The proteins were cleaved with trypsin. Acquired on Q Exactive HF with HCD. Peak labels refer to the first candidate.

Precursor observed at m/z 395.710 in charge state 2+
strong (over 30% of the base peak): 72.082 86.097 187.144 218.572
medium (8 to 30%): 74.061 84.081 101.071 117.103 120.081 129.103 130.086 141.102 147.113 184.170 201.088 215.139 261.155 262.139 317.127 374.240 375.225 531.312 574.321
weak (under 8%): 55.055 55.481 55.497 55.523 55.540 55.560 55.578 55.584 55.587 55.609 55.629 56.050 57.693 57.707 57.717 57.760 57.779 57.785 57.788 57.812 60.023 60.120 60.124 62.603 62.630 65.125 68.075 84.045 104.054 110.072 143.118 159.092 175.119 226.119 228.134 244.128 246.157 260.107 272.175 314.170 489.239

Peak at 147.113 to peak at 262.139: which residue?
Between the peaks lies a gap of 115.026, matching aspartate (D), for which the residue mass is 115.027.

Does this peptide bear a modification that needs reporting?
Yes, it has carbamidomethylation on C2.

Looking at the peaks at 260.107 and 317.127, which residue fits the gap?
The interval measures 57.020 and matches glycine (G), residue mass 57.021.

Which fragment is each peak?
y1 (147.113) | y2 (262.139) | y3 (375.225) | y5 (531.312) | b2 (260.107) | b3 (317.127) | y1-H2O (129.103) | y1-NH3 (130.086) | y2-H2O (244.128) | immonium V (72.082) | immonium K-NH3 (84.081) | immonium L/I (86.097)

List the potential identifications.
VC(cam)GVLDK, probability 95%